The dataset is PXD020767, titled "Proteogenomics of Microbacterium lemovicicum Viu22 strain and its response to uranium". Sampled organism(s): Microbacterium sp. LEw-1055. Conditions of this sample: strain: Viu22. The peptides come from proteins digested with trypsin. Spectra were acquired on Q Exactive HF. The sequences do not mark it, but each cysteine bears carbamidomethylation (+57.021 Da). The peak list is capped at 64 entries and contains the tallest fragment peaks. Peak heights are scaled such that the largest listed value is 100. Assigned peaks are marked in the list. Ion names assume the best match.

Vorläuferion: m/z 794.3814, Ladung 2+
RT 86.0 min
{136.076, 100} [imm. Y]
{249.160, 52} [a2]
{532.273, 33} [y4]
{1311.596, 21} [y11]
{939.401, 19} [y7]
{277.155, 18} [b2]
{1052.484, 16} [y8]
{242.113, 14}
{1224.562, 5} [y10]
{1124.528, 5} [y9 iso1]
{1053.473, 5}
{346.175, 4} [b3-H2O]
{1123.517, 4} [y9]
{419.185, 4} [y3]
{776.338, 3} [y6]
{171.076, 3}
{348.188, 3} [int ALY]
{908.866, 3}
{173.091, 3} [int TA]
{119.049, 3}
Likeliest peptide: YLSTALYEDLRED
Confidence: 0.99
Mods: none
Cleavages seen: 8 of 12